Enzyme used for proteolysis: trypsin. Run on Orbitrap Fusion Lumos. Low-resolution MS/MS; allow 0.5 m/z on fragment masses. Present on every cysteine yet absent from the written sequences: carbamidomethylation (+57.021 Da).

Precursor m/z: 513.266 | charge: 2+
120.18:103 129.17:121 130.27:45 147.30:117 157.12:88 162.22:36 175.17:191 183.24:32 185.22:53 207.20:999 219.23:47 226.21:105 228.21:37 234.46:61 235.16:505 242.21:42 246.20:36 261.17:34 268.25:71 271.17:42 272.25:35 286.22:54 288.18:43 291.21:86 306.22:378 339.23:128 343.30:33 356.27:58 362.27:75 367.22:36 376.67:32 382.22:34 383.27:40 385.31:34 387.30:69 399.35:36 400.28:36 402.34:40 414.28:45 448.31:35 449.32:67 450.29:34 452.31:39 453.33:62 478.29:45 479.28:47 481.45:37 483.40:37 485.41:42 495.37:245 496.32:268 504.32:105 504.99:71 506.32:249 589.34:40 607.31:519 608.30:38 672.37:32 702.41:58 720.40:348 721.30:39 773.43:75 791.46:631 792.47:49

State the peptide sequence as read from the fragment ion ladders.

Precursor at m/z 513.266 and 2+, hence neutral mass 1024.517 Da.

y fragments, read from the C-terminus, starting with one water and one proton (19.018):
y1 147.30: +128.28 = K/Q
y3 291.21: +143.91 = a gap that may be G + S (this step gives no order)
y4 362.27: +71.06 = A
y5 449.32: +87.05 = S
y6 506.32: +57.00 = G
y7 607.31: +100.99 = T
y8 720.40: +113.09 = L/I
y9 791.46: +71.06 = A
Remaining mass between the last y ion and MH+: 234.06 = a gap that may be A + Y, or F + S, or H + P, or M(+15.99) + S (this step gives no order)

Starting from a proton (1.007), the b series reads from the N-terminus:
b2 235.16: +234.15 = a gap that may be A + Y, or F + S, or H + P, or M(+15.99) + S (this step gives no order)
b3 306.22: +71.06 = A
b 792.47: +486.25 = residues not identified by this step
Spacing between the final b ion and MH+ minus water: 215.04 = a gap that may be K/Q + S, or N + T (this step gives no order)

Across the two ladders, b 792.47 to the complement of y 291.21: 57.15 = G
Across the two ladders, b 792.47 to the complement of y 147.30: 86.76 = S

So far the sequence reads (234.15 Da)ALTGSAGS(K/Q), with masses in place of the unread parts. Read L as L or I.

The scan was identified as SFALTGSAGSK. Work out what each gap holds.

The gap of 234.15 is SF, calculated 234.100.
Calculated mass 1024.519 Da; observed 1024.517 Da.

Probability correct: 99%
Annotated peaks:
- F immonium, 120.18
- y1-H2O, 129.17
- y1, 147.30
- a2, 207.20
- b2, 235.16
- b3-H2O, 288.18
- y3, 291.21
- b3, 306.22
- y4, 362.27
- y5, 449.32
- parent-H2O++, 504.32
- y6, 506.32
- y7-H2O, 589.34
- y7, 607.31
- y7 M+1, 608.30
- y8-H2O, 702.41
- y8, 720.40
- y8 M+1, 721.30
- y9-H2O, 773.43
- y9, 791.46
- b9, 792.47